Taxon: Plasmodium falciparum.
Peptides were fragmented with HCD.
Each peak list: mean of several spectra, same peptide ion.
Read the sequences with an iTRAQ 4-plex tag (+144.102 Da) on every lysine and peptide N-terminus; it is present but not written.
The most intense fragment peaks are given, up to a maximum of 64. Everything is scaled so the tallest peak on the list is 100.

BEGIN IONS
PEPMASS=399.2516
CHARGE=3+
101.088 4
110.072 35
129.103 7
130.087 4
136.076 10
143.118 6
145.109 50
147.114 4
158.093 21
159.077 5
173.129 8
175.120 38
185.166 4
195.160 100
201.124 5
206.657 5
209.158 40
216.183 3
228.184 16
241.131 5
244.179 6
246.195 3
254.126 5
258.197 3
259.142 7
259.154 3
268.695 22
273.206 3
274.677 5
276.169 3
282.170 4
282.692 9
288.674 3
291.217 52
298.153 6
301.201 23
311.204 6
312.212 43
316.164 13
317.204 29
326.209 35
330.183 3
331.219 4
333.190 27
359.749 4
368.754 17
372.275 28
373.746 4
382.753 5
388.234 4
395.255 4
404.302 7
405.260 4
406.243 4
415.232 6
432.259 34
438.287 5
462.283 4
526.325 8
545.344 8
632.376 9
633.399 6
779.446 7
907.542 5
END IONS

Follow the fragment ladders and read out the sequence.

In neutral form, the 3+ precursor at m/z 399.2516 has a mass of 1194.733 Da.

From a start of water plus a proton (19.018), the y ions read from the C-terminal end:
y1 175.120: +156.102 = R
y2 276.169: +101.049 = T
y3 333.190: +57.021 = G
y4 432.259: +99.069 = V
y5 545.344: +113.085 = L/I
y6 632.376: +87.032 = S
y7 779.446: +147.070 = F
The whole peptide (MH+) lies 416.29 above the last y ion, matching K(+144.10) with the terminal +144.10

Spectrum assigned to KFSIVGTR (calc. 1194.733 Da). The ladders do not distinguish L from I.

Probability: 99%
Assigned peaks: {"tag ion": 145.11, "y1-NH3": 158.09, "y1": 175.12, "b1²⁺": 209.16, "y2-NH3": 259.14, "y2": 276.17, "b2²⁺": 282.69, "y3-NH3": 316.16, "b3-H2O²⁺": 317.20, "b3²⁺": 326.21, "y3": 333.19, "b4-H2O²⁺": 373.75, "b4²⁺": 382.75, "y4-NH3": 415.23, "y4": 432.26, "y5": 545.34, "y6": 632.38, "b3-H2O": 633.40, "y7": 779.45}